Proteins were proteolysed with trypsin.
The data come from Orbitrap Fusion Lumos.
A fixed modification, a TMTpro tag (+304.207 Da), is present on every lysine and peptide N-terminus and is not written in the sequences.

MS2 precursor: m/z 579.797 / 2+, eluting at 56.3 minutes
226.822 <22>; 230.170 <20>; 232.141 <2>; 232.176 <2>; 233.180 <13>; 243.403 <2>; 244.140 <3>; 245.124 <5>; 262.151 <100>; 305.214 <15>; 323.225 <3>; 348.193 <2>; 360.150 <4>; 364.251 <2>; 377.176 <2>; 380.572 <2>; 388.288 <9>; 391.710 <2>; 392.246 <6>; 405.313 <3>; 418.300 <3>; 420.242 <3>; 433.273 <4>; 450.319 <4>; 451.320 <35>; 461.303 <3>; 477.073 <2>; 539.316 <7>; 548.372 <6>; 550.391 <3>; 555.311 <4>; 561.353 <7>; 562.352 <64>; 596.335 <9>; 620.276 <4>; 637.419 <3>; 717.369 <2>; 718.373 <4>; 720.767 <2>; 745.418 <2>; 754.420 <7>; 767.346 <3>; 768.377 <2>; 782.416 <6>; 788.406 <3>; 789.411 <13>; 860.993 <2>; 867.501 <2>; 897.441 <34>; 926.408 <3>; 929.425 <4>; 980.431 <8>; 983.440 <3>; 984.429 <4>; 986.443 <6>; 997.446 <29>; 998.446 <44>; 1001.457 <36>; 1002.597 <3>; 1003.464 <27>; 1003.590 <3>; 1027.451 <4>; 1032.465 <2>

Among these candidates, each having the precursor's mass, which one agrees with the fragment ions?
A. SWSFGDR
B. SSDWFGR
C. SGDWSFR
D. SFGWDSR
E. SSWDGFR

Option D. Per candidate, the matched b and y ions number 2 for A, 3 for B, 2 for C, 9 for D and 2 for E.

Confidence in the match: 98%
Fragment matches:
244.140: y(2)-H2O
245.124: y(2)-NH3
262.151: y(2)
305.214: whole tag
360.150: y(3)-NH3
364.251: a(1)
377.176: y(3)
392.246: b(1)
539.316: b(2)
596.335: b(3)
620.276: y(5)
754.420: a(4)
767.346: y(6)
782.416: b(4)
897.441: b(5)